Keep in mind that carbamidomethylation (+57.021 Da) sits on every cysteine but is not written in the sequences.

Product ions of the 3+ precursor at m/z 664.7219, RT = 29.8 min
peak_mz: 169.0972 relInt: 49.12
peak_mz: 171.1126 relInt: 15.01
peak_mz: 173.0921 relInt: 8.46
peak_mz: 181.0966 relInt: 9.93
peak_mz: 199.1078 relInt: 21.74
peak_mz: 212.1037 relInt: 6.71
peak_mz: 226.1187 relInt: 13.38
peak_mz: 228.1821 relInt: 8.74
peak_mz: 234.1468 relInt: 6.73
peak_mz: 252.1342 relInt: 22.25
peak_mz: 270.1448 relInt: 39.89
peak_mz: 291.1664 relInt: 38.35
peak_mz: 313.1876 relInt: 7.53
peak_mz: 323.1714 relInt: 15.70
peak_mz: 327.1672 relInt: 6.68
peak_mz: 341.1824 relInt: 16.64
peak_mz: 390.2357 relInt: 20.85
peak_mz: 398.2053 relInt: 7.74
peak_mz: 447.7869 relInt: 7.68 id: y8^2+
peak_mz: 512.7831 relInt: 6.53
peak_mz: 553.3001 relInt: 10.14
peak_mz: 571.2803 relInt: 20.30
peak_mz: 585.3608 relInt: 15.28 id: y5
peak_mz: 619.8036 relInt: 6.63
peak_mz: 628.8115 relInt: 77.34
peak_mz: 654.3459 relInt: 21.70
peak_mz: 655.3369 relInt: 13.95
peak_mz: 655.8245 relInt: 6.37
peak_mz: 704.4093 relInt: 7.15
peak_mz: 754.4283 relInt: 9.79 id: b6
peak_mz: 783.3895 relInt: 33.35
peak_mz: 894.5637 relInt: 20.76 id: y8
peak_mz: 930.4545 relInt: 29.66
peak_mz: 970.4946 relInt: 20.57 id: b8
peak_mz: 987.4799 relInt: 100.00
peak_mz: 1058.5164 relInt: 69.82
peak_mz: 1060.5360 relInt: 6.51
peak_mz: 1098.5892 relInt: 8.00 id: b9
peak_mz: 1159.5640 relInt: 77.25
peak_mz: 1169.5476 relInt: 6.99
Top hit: LRNELQTDKPIVPLVEK (90%)
Calculated monoisotopic mass: 1991.1415 Da; Precursor mass error: +1.2 ppm; Matched intensity: 9%; Cleavages seen: 4 of 16; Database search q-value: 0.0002; Source protein: Sugar phosphate phosphatase (ARMT1, F6UY34); Protein's organism: Equus caballus

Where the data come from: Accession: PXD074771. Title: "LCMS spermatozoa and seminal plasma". The biological material was derived from Equus caballus. Experimental condition: material: seminal plasma. Proteins were cut into peptides with trypsin. The fragmentation method was HCD, and the measurements were made on Q Exactive HF.